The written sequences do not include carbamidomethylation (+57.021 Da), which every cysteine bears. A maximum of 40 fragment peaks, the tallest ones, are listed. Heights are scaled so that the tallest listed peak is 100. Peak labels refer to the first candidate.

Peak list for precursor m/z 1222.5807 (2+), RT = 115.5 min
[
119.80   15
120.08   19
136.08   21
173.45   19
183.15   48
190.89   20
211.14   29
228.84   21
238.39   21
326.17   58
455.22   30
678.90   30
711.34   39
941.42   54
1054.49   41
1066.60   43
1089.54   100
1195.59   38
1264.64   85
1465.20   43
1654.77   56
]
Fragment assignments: 711.34 = y(6), 941.42 = y(8), 1054.49 = y(9), 1264.64 = y(11), 1654.77 = y(15), 211.14 = b(2), 326.17 = b(3), 455.22 = b(4), 183.15 = a(2), 120.08 = imm. F, 136.08 = imm. Y
Putative peptide: PIDEFTSGGFEPILTESYQADK
Match confidence: 0.90
Formula: C110H162N24O39; Precursor mass error: +1.5 ppm; Matched intensity: 58%; Backbone bonds with an ion: 8 of 21; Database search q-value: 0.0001

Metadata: Sample source (organism): Staphylococcus aureus. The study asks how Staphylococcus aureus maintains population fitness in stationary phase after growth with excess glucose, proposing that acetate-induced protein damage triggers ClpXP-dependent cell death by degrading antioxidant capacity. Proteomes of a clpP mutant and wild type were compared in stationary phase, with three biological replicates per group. The protease here was trypsin. Recorded on Orbitrap Fusion Lumos.